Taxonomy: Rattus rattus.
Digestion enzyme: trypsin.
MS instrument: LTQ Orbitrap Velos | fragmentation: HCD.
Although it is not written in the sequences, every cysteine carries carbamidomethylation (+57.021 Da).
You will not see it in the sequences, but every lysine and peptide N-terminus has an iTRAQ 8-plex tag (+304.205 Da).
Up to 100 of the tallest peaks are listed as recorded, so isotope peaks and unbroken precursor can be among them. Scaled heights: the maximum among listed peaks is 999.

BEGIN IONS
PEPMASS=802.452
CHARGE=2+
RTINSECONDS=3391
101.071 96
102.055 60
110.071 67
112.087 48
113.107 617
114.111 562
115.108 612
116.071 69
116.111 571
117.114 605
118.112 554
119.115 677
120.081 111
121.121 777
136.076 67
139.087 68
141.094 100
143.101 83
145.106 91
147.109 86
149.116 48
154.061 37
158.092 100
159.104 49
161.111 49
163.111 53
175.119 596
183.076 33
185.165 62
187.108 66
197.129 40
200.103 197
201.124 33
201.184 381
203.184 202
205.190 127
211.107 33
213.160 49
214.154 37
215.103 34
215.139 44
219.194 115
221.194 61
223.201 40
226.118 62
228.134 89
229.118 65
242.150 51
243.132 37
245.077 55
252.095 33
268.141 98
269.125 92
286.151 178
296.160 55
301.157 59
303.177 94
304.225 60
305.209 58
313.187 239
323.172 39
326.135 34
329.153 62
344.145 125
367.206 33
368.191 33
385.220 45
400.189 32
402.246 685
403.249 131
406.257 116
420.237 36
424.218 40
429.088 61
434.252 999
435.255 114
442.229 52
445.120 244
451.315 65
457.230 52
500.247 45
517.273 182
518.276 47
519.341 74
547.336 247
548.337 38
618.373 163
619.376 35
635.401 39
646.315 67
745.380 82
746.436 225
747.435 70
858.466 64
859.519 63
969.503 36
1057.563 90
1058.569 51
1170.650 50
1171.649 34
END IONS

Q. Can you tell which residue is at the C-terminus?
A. R (arginine).

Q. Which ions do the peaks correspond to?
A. Imm-Q at 101.071; Imm-E at 102.055; Imm-R-NH3 at 112.087; reporter at 113.107; reporter at 114.111; reporter at 115.108; reporter at 116.111; reporter at 117.114; reporter at 118.112; reporter at 119.115; reporter at 121.121; y1-NH3 at 158.092; y1 at 175.119; LV-CO internal at 185.165; DV-CO internal at 187.108; AQ internal at 200.103; VE-CO internal at 201.124; VE-H2O internal at 211.107; LV internal at 213.160; QL-CO internal at 214.154; DV internal at 215.103; VQ internal at 228.134; VE internal at 229.118; QL internal at 242.150; ED internal at 245.077; y2-NH3 at 286.151; y2 at 303.177; whole tag at 305.209; IAQ internal at 313.187; VED-H2O internal at 326.135; VED internal at 344.145; y3-NH3 at 385.220; y3 at 402.246; y3 isotope at 403.249; a1 at 406.257; b1 at 434.252; b1 isotope at 435.255; LVED internal at 457.230; y4-NH3 at 500.247; y4 at 517.273; y4 isotope at 518.276; a2 at 519.341; b2 at 547.336; b2 isotope at 548.337; b3 at 618.373; b3 isotope at 619.376; y5 at 646.315; y6 at 745.380; b4 at 746.436; b4 isotope at 747.435; y7 at 858.466; b5 at 859.519; y8-NH3 at 969.503; y9 at 1057.563; y9 isotope at 1058.569; y10 at 1170.650; y10 isotope at 1171.649

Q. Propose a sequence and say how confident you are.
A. EIAQLVEDVQR (99%)